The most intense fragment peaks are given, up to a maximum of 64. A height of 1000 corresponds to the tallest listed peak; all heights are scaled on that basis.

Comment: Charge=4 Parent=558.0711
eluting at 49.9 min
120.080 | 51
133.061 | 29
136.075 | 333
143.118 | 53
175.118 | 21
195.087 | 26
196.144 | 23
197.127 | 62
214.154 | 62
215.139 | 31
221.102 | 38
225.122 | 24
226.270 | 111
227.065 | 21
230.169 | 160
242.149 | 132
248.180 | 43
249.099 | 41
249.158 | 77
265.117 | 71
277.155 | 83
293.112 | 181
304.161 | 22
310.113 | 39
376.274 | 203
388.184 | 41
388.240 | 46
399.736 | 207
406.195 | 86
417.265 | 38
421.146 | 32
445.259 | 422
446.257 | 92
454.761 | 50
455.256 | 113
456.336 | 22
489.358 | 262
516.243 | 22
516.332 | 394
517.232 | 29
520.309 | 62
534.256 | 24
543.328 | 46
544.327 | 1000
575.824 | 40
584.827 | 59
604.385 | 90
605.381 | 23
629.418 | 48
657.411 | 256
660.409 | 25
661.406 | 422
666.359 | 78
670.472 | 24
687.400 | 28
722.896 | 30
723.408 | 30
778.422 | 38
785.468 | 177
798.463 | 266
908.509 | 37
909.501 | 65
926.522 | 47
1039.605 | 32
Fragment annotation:
376.27: y1
489.36: y2
604.39: y3
661.41: y4
798.46: y5
399.74: y5(2+)
926.52: y6
1039.61: y7
520.31: y7(2+)
584.83: y8(2+)
666.36: y9(2+)
722.90: y10(2+)
388.24: b2
445.26: b3
544.33: b4
657.41: b5
785.47: b6
908.51: y6-H2O
909.50: y6-NH3
454.76: y6-H2O(2+)
455.26: y6-NH3(2+)
575.82: y8-H2O(2+)
778.42: y11-NH3(2+)
417.27: a3
516.33: a4
629.42: a5
195.09: internal-HG
214.15: internal-IQ-CO
242.15: internal-IQ
249.16: internal-LY-CO
265.12: internal-YE-CO
277.16: internal-LY
293.11: internal-YE
310.11: internal-HGD
388.18: internal-LYE-H2O
406.20: internal-LYE
534.26: internal-QLYE
136.08: immonium Y
230.17: cleaved tag
Suggested sequence: (+229.16)-GTGVIQLYEIQHGDLK(+229.16)
Confidence in the match: confident
Also possible: -
Monoisotopic mass: 2228.2571 Da
Precursor mass error: -0.8 ppm
Bond coverage: 14 of 15
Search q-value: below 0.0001
Species: Homo sapiens
Neutral mass: 2228.255 Da

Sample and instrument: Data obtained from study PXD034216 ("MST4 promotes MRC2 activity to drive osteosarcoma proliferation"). Origin (species): Homo sapiens. Sample details: strain: SaOS-2; material: osteosarcoma cells; tmt mix: MST4 overexpression and empty vector control, three replicates each. The peptides come from proteins digested with trypsin. Run on Orbitrap Fusion, fragmented with HCD.